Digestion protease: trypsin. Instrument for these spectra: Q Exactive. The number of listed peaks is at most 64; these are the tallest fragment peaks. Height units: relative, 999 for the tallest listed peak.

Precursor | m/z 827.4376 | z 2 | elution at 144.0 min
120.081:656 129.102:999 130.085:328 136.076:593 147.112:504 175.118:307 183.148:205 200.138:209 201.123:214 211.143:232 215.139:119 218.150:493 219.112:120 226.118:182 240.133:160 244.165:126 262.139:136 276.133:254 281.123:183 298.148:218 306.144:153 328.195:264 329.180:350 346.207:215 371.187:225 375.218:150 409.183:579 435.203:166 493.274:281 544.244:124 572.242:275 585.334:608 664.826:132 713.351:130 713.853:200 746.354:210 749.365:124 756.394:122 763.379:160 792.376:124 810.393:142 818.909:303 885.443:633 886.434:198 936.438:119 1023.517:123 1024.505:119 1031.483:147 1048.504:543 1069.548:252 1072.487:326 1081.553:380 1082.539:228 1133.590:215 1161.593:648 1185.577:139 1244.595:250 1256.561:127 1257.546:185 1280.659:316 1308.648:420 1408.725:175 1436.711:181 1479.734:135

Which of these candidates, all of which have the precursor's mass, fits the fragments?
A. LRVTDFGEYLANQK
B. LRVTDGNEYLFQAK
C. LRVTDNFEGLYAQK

Choose B, LRVTDGNEYLFQAK. Matched b and y fragment ions: 4 for A, 12 for B and 5 for C.

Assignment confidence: 99%
Fragment assignments: 120.081 imm(F) | 129.102 y1-H2O | 130.085 y1-NH3 | 136.076 imm(Y) | 147.112 y1 | 200.138 y2-H2O | 201.123 y2-NH3 | 218.150 y2 | 276.133 int(FQ) | 328.195 y3-H2O | 329.180 y3-NH3 | 346.207 y3 | 493.274 y4 | 585.334 b5 | 756.394 b7 | 818.909 precursor-NH3^2+ | 885.443 b8 | 1031.483 b9-NH3 | 1048.504 b9 | 1069.548 y9 | 1133.590 a10 | 1161.593 b10 | 1280.659 a11 | 1308.648 b11 | 1408.725 a12 | 1436.711 b12